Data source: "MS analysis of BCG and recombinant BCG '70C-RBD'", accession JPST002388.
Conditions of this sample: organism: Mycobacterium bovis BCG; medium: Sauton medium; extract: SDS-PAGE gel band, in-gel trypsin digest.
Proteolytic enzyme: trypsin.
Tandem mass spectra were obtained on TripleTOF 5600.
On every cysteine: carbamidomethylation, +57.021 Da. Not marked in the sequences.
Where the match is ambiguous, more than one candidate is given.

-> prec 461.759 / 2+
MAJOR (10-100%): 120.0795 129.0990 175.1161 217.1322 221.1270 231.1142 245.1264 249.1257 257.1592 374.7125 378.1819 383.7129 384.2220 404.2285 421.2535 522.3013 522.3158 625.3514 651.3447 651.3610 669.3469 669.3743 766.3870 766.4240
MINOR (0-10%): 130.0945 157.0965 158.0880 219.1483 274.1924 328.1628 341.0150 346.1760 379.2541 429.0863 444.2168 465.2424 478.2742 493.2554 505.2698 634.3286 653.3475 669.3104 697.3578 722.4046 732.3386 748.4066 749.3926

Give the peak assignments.
175.1161  y1
274.1924  y2
421.2535  y3
522.3013  y4
669.3743  y5
766.4240  y6
383.7129  y6^2
157.0965  b2
748.4066  b7
257.1592  y2-NH3
404.2285  y3-NH3
505.2698  y4-NH3
651.3610  y5-H2O
749.3926  y6-NH3
374.7125  y6-H2O^2
217.1322  PF-CO internal
245.1264  PF internal
328.1628  PFT-H2O internal
346.1760  PFT internal
120.0795  Imm-F

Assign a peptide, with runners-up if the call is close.
GVPFTFVR
Match probability: 99%

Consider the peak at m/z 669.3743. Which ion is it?
Ion: y5. m/z: 669.3743. Corresponds to the last 5 residues (FTFVR), charge 1+.

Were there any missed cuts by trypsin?
There are none.

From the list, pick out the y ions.
y1, y2, y3, y4, y5 and y6.

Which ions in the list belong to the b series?
b2 and b7.